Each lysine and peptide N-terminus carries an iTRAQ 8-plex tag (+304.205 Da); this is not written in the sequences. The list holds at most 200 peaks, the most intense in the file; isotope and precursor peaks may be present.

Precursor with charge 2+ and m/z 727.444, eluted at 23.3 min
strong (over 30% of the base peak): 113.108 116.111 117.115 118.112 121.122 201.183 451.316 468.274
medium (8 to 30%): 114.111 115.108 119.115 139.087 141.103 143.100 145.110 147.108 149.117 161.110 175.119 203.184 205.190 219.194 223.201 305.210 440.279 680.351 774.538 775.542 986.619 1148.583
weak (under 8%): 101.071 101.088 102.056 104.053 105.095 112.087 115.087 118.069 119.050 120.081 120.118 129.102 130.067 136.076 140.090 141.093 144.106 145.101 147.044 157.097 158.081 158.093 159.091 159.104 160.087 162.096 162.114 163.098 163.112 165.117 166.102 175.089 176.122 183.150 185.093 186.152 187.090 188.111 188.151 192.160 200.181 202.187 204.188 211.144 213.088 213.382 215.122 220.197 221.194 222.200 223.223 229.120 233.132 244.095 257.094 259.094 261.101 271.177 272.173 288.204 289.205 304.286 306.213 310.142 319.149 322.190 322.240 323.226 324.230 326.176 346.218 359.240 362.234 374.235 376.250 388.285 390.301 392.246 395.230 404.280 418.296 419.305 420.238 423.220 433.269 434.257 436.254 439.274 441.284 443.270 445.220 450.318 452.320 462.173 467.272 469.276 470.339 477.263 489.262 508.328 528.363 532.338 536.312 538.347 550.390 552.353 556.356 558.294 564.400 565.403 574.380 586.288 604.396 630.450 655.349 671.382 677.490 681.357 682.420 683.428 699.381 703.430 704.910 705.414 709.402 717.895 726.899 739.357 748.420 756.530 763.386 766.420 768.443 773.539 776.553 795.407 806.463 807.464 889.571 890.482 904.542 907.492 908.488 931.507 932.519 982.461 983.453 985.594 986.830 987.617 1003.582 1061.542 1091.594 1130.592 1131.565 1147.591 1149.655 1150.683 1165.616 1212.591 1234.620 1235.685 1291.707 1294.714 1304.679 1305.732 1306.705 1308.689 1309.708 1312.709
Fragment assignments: [(451.316, "y(1)"), (564.400, "y(2)"), (677.490, "y(3)"), (774.538, "y(4)"), (889.571, "y(5)"), (986.619, "y(6)"), (468.274, "b(1)"), (680.351, "b(3)"), (890.482, "b(5)"), (1003.582, "b(6)"), (756.530, "y(4)-H2O"), (440.279, "a(1)"), (423.220, "int. PDPL"), (136.076, "Imm-Y"), (305.210, "intact tag"), (113.108, "reporter"), (114.111, "reporter"), (115.108, "reporter"), (116.111, "reporter"), (117.115, "reporter"), (118.112, "reporter"), (119.115, "reporter"), (120.118, "reporter"), (121.122, "reporter"), (306.213, "intact tag M+1"), (441.284, "a(1) M+1"), (452.320, "y(1) M+1"), (469.276, "b(1) M+1"), (565.403, "y(2) M+1"), (681.357, "b(3) M+1"), (775.542, "y(4) M+1"), (987.617, "y(6) M+1")]
Potential peptides:
1. YPDPLIK: confident
Modified residues: only the fixed ones
Theoretical neutral mass: 1452.8802 Da
Matched intensity: 59%
Bond coverage: 6 of 6
Organism: Acanthochromis polyacanthus
Measured neutral mass: 1452.873 Da
Order not shown by the fragments: none

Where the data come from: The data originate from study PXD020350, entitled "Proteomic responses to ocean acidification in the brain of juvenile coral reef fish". The material is from Acanthochromis polyacanthus. The sample: material: whole brain; time: juvenile, 5 weeks old; extract: protein, tryptic peptides, SCX fractionated; mixed channels: control and elevated CO2 (short-term, long-term, inter-generational) for sensitive and tolerant parental phenotypes. The digestion used trypsin. Note that the instrument was Q Exactive HF.